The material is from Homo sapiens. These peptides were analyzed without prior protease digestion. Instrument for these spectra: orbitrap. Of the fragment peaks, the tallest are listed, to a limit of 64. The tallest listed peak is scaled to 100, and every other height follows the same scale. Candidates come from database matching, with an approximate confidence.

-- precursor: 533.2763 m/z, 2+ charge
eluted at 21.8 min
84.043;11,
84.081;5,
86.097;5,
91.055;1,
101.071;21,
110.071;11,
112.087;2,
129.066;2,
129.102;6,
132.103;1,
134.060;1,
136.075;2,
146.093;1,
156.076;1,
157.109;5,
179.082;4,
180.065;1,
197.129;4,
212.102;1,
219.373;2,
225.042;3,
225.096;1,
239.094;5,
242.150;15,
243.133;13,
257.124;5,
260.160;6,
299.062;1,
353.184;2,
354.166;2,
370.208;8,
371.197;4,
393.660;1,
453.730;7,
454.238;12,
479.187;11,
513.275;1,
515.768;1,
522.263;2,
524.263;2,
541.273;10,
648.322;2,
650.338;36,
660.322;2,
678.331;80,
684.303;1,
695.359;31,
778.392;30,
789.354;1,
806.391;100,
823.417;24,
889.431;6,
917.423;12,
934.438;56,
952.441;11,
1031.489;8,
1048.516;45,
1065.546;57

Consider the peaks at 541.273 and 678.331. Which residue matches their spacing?
The peaks are 137.058 apart, matching histidine (H) with residue mass 137.059.

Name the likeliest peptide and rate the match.
RPAESHQQL
Confidence: almost certain

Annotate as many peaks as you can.
132.10 (y1); 260.16 (y2); 454.24 (b4); 541.27 (b5); 678.33 (b6); 806.39 (b7); 242.15 (y2-H2O); 243.13 (y2-NH3); 370.21 (y3-H2O); 371.20 (y3-NH3); 660.32 (b6-H2O); 917.42 (b8-NH3); 513.28 (a5); 650.34 (a6); 778.39 (a7); 1065.55 (p); 225.10 (SH internal); 257.12 (QQ internal); 84.04 (Imm-E-H2O); 86.10 (Imm-L/I); 101.07 (Imm-Q); 110.07 (Imm-H); 112.09 (Imm-R-NH3)

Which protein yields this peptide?
Sorting nexin-32 (SNX32, Q86XE0), residues 335 to 343.

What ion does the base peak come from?
The m/z 806.391 peak is b7, meaning the first 7 residues (RPAESHQ), charge 1+.

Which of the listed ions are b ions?
b4, b5, b6 and b7.